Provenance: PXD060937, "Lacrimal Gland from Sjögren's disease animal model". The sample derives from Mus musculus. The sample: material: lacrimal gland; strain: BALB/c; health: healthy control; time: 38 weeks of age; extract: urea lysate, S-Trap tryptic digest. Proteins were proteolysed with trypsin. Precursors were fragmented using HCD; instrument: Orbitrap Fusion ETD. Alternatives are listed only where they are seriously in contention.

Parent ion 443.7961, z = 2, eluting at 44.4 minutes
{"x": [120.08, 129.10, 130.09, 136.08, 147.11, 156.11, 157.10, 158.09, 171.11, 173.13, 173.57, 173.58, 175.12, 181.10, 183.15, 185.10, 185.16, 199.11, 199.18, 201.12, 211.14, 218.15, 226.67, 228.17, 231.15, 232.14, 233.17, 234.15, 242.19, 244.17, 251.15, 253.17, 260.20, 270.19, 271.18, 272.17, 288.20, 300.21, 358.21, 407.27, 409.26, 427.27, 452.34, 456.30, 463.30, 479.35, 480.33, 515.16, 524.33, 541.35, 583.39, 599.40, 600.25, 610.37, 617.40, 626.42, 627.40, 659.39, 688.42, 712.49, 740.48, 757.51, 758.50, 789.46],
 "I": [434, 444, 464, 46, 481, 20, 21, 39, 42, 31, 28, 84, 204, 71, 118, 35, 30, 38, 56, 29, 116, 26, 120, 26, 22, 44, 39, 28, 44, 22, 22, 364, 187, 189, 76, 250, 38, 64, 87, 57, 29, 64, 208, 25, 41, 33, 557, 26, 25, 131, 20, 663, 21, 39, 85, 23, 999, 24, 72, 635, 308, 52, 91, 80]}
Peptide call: IRPIFLK (confidence 30%); alternatively IRPLFLK (confidence 30%); alternatively LRPLFIK (confidence 30%)
Measured neutral mass: 885.578 Da
What each peak is, assuming the first:
- b5, 627.40
- a5, 599.40
- a6, 712.49
- b4, 480.33
- y1, 147.11
- y1-NH3, 130.09
- y1-H2O, 129.10
- F immonium, 120.08
- b2-NH3, 253.17
- b6, 740.48
- a4, 452.34
- b2, 270.19
- y2, 260.20
- internal PI-CO, 183.15
- internal PI, 211.14
- internal PIF, 358.21
- y5, 617.40
- y3, 407.27
- y2-H2O, 242.19
- b4-NH3, 463.30
- b5-NH3, 610.37